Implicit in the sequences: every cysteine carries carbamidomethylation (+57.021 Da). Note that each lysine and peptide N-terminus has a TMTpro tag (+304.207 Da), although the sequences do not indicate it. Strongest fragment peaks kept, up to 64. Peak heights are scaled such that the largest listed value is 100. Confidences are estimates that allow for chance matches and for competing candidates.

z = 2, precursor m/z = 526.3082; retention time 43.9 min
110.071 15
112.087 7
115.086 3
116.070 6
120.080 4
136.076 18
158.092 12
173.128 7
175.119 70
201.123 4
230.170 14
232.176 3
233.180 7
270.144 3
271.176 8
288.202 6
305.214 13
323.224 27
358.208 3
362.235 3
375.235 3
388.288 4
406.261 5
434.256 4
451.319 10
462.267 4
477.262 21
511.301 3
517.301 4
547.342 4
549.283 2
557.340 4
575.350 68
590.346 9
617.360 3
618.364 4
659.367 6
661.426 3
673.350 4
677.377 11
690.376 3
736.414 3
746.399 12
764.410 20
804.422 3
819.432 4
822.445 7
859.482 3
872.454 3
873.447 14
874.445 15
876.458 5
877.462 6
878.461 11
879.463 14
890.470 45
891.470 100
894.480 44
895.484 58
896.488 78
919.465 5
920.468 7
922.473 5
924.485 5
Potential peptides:
  GDLSSIR - high
Molecular formula: C38[13C]7H79N11[15N]2O15
Calculated mass: 1050.5994 Da
Backbone bonds with an ion: 6 of 6
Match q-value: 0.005
Protein: Fatty acid synthase (FASN, P49327)
Residues: 1539-1545
Fragment annotation: 112.087 [imm(R-NH3)] | 158.092 [y1-NH3] | 175.119 [y1] | 271.176 [y2-NH3] | 288.202 [y2] | 305.214 [cleaved tag] | 358.208 [y3-NH3] | 362.235 [b1] | 375.235 [y3] | 462.267 [y4] | 477.262 [b2] | 517.301 [prec-H2O++] | 557.340 [y5-H2O] | 575.350 [y5] | 590.346 [b3] | 659.367 [b4-H2O] | 673.350 [y6-NH3] | 677.377 [b4] | 690.376 [y6] | 736.414 [a5] | 746.399 [b5-H2O] | 764.410 [b5] | 859.482 [b6-H2O]

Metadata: This one is from Homo sapiens. Cleavage enzyme: trypsin. These are HCD spectra acquired on Orbitrap Exploris 480.